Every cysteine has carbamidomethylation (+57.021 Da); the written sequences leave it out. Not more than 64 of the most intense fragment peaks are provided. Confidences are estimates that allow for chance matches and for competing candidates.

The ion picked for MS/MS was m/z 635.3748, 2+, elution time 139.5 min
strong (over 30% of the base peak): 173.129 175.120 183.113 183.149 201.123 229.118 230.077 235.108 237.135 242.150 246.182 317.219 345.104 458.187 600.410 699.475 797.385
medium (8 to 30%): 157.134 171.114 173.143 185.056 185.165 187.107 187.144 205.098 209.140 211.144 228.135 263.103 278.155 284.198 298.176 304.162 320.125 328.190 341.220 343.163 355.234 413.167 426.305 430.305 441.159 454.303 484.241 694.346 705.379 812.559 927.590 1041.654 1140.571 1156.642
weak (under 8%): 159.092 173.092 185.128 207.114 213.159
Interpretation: LDNDLVGLLAVK
Confidence: 0.99
Elemental formula: C57H100N14O18
Monoisotopic mass: 1268.7340 Da
Mass error: +0.8 ppm
Explained intensity: 44%
From protein: AAA+ ATPase domain-containing protein (THAPSDRAFT_270323, B8C163)
Order taken from the database: G7-L8, V11-K12
Labelled peaks:
a(2): 201.123
b(2): 229.118
y(2): 246.182
internal GLL: 284.198
y(3): 317.219
internal DLV: 328.190
b(3): 343.163
internal DND: 345.104
internal GLLA: 355.234
y(4): 430.305
b(4)-NH3: 441.159
b(4): 458.187
y(6): 600.410
y(7): 699.475
y(8): 812.559
y(9): 927.590
y(11): 1156.642

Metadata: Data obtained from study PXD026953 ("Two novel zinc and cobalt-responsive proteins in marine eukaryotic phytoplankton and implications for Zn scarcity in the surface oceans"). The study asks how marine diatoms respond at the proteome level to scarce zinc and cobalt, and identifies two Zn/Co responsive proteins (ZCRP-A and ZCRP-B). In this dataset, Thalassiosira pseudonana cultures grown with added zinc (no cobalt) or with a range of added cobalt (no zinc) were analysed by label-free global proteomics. Experimental condition: organism: Thalassiosira pseudonana; strain: CCMP1335; material: whole cells; treatment: cobalt added (no zinc); time: log phase; medium: EDTA-buffered trace metal seawater medium. The protease here was trypsin. MS instrument: Q Exactive.